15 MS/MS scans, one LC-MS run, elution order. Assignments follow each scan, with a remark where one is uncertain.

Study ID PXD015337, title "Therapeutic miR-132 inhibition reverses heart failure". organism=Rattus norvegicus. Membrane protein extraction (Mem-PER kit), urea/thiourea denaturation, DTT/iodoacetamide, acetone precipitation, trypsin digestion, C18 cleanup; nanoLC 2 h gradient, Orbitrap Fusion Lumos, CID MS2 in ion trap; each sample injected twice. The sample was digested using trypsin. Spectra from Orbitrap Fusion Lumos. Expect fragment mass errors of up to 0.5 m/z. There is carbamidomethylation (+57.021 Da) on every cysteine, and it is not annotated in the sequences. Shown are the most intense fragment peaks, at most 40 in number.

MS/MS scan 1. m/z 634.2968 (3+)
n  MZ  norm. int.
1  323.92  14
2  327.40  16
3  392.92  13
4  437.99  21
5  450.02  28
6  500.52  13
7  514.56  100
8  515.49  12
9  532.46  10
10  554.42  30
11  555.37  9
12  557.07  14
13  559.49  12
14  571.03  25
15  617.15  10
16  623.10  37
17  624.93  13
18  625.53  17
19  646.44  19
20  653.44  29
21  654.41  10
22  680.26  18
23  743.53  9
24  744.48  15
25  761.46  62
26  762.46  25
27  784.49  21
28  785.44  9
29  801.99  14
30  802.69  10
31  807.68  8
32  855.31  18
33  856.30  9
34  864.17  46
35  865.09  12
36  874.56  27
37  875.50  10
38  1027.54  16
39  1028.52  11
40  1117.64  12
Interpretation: MREHVMNEIDNNKDR
Est. probability: 0.99
Other candidates: none close
Explained peaks: 532.46 y4+ | 646.44 y5+ | 323.92 y5++ | 761.46 y6+ | 874.56 y7+ | 437.99 y7++ | 1117.64 y9+ | 559.49 y9++ | 624.93 y10++ | 807.68 y13++ | 554.42 b4+ | 653.44 b5+ | 327.40 b5++ | 784.49 b6+ | 392.92 b6++ | 1027.54 b8+ | 514.56 b8++ | 571.03 b9++ | 864.17 b14++ | 744.48 y6-NH3+ | 450.02 b7++ or y11+++ | 555.37 b4+ iso1 | 654.41 b5+ iso1 | 762.46 y6+ iso1 | 785.44 b6+ iso1 | 875.50 y7+ iso1 | 1028.52 b8+ iso1

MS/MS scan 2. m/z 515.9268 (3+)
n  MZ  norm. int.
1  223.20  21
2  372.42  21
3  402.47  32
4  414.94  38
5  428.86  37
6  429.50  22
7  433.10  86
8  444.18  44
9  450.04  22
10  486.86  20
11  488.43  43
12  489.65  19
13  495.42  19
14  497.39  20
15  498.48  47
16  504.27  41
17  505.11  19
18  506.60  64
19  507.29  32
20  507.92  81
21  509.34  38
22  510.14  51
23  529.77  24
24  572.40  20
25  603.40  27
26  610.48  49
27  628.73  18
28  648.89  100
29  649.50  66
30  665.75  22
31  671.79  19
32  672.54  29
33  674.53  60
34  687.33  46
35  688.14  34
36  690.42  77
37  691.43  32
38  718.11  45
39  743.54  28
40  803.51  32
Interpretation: RKDDVELSDFHGK
Est. probability: 0.90
Other candidates: none close
Explained peaks: 488.43 y4+ | 603.40 y5+ | 690.42 y6+ | 803.51 y7+ | 402.47 y7++ | 743.54 b6+ | 428.86 b7++ | 529.77 b9++ | 671.79 b11++ | 497.39 b4-H2O+ | 372.42 b6++ or a3+ | 510.14 precursor-H2O+++ | 691.43 y6+ iso1

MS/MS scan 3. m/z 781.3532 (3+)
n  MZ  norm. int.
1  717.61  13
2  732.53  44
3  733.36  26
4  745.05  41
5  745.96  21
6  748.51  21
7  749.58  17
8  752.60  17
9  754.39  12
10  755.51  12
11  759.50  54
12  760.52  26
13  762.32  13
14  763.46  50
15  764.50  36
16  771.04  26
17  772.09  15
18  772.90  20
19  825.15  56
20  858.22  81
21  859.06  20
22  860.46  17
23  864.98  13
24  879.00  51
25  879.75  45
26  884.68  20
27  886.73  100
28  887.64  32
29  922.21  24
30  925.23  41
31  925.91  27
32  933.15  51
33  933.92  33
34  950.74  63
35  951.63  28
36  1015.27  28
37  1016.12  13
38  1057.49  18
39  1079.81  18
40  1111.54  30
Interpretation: SPEEGAGPEPSGQSPATDSTRER
Est. probability: 0.90
Other candidates: none close
Explained peaks: 763.46 y6+ | 745.05 y14++ | 858.22 y16++ | 886.73 y17++ | 922.21 y18++ | 950.74 y19++ | 1015.27 y20++ | 1079.81 y21++ | 752.60 y22+++

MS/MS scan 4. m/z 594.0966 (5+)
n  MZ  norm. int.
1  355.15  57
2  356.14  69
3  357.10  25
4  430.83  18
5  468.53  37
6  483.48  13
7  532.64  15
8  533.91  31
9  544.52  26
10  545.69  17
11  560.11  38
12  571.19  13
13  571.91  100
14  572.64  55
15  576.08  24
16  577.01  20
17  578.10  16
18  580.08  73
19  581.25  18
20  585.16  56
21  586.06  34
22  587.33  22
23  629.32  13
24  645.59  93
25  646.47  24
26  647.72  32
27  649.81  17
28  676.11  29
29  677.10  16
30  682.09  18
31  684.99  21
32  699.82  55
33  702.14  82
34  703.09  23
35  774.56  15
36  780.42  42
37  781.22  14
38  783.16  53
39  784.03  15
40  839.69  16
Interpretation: ATAQQEPDGKPASSPVIMASQTTHKEEK
Est. probability: 0.90
Other candidates: none close
Explained peaks: 544.52 y9++ | 533.91 y14+++ | 647.72 y18+++ | 780.42 y22+++ | 629.32 b6+ | 684.99 b14++ | 783.16 b16++ | 839.69 b17++

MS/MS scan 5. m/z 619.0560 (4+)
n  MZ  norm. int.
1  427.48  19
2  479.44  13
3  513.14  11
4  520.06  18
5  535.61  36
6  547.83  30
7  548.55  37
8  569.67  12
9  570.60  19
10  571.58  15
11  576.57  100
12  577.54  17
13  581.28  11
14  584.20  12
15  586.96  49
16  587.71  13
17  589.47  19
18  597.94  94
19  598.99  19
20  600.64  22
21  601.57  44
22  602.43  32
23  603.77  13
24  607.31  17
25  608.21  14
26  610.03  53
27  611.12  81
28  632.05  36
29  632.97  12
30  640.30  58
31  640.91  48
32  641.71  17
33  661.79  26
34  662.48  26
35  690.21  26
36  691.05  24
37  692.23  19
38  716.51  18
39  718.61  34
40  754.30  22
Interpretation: GDTGAKGEPGPAGVQGPPGPAGEEGKR
Est. probability: 0.90
Other candidates: none close
Explained peaks: 640.30 y13++ | 718.61 y15++ | 535.61 y17+++ | 548.55 b13++ | 597.94 b14++ | 661.79 b15++ | 690.21 y14++ or b16++

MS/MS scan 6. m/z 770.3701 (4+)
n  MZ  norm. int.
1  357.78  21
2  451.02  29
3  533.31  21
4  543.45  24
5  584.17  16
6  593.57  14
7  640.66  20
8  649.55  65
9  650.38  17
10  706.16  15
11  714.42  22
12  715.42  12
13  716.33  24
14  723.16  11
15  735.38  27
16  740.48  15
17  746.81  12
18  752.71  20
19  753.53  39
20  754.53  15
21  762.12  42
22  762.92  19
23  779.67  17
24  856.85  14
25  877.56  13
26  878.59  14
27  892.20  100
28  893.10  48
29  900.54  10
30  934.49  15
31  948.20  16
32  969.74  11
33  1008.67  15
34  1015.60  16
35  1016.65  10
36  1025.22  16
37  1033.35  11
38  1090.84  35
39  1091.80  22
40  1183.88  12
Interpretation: GGPGERGEHGPPGPAGFPGAPGQNGEPGAKGER
Est. probability: 0.90
Other candidates: none close
Explained peaks: 714.42 y7+ | 357.78 y7++ | 900.54 y9+ | 451.02 y9++ | 740.48 b8+ | 877.56 b9+ | 934.49 b10+ | 593.57 b13++ | 706.16 b16++ | 779.67 b17++ | 856.85 b19++ | 892.20 b20++ | 1033.35 b23++ | 1015.60 y22-H2O++ | 715.42 y7+ iso1

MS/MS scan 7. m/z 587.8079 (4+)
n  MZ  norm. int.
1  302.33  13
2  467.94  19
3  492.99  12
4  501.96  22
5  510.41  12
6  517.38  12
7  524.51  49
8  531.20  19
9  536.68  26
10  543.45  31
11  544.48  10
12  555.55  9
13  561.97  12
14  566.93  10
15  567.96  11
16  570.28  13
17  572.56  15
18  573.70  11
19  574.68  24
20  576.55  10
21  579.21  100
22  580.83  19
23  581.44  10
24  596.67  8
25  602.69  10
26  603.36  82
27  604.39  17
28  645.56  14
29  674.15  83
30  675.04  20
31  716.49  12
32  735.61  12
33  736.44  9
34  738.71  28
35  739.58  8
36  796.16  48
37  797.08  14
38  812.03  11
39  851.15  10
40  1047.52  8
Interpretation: KTITVSQDEGVRPSTTMEGLAK
Est. probability: 0.90
Other candidates: none close
Explained peaks: 517.38 y5+ | 645.56 y12++ | 674.15 y13++ | 738.71 y14++ | 796.16 y15++ | 531.20 y15+++ | 543.45 b5+ | 501.96 b9++ | 851.15 b16++ or y16-H2O++ | 544.48 b5+ iso1

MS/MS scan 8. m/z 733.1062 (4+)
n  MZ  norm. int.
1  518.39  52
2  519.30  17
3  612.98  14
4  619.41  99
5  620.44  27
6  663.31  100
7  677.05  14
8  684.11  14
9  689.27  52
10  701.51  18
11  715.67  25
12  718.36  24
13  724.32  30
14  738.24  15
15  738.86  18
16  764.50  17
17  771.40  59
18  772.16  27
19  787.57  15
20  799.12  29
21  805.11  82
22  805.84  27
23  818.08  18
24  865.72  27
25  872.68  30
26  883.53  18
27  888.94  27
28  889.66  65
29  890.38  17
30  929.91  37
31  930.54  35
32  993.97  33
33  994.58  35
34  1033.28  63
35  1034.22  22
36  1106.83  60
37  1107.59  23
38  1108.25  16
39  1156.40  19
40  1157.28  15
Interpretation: YTALVDAEEKEDVKNCAQFVTGSQAR
Est. probability: 0.90
Other candidates: none close
Explained peaks: 518.39 y5+ | 619.41 y6+ | 718.36 y7+ | 612.98 y11++ | 663.31 b6+ | 1033.28 b18++ | 689.27 b18+++ | 1106.83 b19++ | 738.24 b19+++ | 1156.40 b20++ | 771.40 b20+++ | 805.11 b21+++ | 701.51 y7-NH3+ | 787.57 b14-H2O++ | 865.72 y8+ or y23+++ | 519.30 y5+ iso1 | 620.44 y6+ iso1

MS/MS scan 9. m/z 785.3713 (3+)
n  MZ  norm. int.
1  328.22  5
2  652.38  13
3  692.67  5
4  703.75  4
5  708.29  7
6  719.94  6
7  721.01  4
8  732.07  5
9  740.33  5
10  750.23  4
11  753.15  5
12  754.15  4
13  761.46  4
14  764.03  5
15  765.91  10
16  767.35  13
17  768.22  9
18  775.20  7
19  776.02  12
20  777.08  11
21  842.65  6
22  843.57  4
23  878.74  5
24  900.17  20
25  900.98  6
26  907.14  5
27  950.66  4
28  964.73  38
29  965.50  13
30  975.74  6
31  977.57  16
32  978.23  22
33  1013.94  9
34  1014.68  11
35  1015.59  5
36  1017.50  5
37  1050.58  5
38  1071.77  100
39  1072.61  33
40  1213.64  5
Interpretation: LVDVEDMNYQAAKGEGEVCVK
Est. probability: 0.90
Other candidates: none close
Explained peaks: 719.94 y13++ | 842.65 y15++ | 900.17 y16++ | 964.73 y17++ | 1013.94 y18++ | 1071.77 y19++ | 328.22 b3+

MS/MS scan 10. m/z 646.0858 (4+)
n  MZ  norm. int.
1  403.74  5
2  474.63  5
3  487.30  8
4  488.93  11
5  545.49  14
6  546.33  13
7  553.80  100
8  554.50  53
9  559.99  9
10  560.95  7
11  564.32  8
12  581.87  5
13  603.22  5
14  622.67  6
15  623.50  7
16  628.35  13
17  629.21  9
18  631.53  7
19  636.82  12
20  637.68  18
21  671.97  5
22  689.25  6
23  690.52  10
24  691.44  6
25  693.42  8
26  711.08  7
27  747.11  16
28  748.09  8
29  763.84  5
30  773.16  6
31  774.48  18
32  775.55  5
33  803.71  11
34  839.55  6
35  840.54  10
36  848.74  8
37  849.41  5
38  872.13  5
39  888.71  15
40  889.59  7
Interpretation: RCLGPPSAHLLSEELDLEFNKR
Est. probability: 0.99
Other candidates: none close
Explained peaks: 564.32 y4+ | 693.42 y5+ | 690.52 y11++ | 747.11 y12++ | 803.71 y13++ | 872.13 y14++ | 487.30 b4+ | 839.55 b8+ | 488.93 b9++ | 545.49 b10++ | 774.48 b14++ | 554.50 b15+++ | 888.71 b16++

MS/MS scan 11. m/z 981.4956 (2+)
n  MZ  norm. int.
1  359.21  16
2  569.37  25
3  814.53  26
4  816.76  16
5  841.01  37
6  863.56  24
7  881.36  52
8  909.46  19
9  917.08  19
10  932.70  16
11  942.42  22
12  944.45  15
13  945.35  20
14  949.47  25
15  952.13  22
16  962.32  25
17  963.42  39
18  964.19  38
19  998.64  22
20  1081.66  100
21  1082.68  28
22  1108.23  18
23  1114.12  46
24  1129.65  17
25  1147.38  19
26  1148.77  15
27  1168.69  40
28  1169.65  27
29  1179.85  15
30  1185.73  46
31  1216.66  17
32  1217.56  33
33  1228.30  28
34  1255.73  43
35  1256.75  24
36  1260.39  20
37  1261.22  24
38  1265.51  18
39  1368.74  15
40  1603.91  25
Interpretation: SIYDDISSPGLGSTPLPSR
Est. probability: 0.90
Other candidates: none close
Explained peaks: 359.21 y3+ | 569.37 y5+ | 814.53 y8+ | 1081.66 y11+ | 1168.69 y12+ | 1255.73 y13+ | 1368.74 y14+ | 881.36 b8+ | 1603.91 b16+ | 863.56 b8-H2O+ | 1082.68 y11+ iso1 | 1169.65 y12+ iso1 | 1256.75 y13+ iso1

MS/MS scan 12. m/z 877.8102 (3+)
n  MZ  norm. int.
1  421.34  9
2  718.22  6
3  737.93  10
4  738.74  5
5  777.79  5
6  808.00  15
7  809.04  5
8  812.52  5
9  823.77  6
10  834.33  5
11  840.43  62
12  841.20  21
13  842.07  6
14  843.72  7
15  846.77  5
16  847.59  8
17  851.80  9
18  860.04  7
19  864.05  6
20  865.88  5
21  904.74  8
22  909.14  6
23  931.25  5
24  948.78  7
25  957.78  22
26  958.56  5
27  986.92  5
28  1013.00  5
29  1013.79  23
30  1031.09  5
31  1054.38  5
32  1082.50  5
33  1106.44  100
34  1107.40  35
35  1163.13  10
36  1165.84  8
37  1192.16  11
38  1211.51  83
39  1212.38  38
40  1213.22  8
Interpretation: LPPLPVTPGMEGAGVVVAVGEGVSDRK
Est. probability: 0.60
Other candidates: anything else - 0.40
Explained peaks: 847.59 y8+ | 909.14 y19++ | 957.78 y20++ | 1106.44 y23++ | 737.93 y23+++ | 1211.51 y25++ | 840.43 y26+++ | 421.34 b4+ | 843.72 b18++ | 808.00 b17++ or y25+++

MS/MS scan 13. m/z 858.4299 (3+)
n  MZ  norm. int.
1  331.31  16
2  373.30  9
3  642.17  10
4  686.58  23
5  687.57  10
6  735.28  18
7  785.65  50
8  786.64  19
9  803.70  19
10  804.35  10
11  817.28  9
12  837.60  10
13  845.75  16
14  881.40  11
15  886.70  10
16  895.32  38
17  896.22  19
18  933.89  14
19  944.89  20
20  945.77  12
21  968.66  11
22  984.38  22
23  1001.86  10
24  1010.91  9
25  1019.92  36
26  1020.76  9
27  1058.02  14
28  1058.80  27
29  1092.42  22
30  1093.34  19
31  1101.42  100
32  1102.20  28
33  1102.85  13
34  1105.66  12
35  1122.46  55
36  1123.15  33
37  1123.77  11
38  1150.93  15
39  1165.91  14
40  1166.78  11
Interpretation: DSAVYATFLHWPEDGVVNLQSPK
Est. probability: 0.99
Other candidates: none close
Explained peaks: 331.31 y3+ | 686.58 y6+ | 785.65 y7+ | 642.17 y12++ | 735.28 y13++ | 803.70 y14++ | 933.89 y16++ | 984.38 y17++ | 1019.92 y18++ | 1101.42 y19++ | 1150.93 y20++ | 373.30 b4+ | 968.66 b9+ | 1105.66 b10+ | 817.28 b14++ | 845.75 b15++ | 895.32 b16++ | 944.89 b17++ | 1001.86 b18++ | 1058.02 b19++ | 1122.46 b20++ | 1165.91 b21++ | 1010.91 y18-H2O++ | 1092.42 y19-H2O++ | 837.60 b8-H2O+ | 687.57 y6+ iso1 | 786.64 y7+ iso1

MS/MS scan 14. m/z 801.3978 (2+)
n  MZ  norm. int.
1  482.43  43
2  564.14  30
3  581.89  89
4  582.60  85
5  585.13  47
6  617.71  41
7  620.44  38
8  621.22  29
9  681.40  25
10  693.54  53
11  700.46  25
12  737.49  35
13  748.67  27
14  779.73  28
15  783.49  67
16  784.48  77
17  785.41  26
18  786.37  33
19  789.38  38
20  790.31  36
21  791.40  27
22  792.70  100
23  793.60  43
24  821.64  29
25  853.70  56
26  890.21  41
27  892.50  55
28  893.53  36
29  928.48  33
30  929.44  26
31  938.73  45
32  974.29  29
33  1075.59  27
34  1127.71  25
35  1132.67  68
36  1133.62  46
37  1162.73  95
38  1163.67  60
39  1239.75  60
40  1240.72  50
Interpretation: LAGDLGFEFFEASAK
Est. probability: 0.60
Other candidates: anything else - 0.40
Explained peaks: 928.48 y8+ | 1075.59 y9+ | 1132.67 y10+ | 700.46 y13-H2O++ | 792.70 precursor-H2O++ | 1133.62 y10+ iso1

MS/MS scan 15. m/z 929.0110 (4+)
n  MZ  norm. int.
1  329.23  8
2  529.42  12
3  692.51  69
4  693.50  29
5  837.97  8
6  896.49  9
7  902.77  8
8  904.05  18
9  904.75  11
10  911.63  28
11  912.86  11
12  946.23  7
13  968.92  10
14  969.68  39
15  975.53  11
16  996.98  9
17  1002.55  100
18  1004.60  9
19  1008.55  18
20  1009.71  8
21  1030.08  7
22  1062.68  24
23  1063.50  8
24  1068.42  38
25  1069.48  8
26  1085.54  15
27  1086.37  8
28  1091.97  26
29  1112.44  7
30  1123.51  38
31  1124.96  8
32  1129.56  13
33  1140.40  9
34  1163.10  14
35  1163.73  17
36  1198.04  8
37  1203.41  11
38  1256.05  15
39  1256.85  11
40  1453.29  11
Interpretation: LLDAVDTYIPVPTRDLEKPFLLPVESVYSIPGR
Est. probability: 0.90
Other candidates: none close
Explained peaks: 329.23 y3+ | 529.42 y5+ | 692.51 y6+ | 904.05 y24+++ | 1124.96 y30+++ | 1163.10 y31+++ | 1004.60 b9+ | 1256.05 b22++ | 946.23 b25+++ | 1453.29 b26-H2O++ or b26-NH3++ | 693.50 y6+ iso1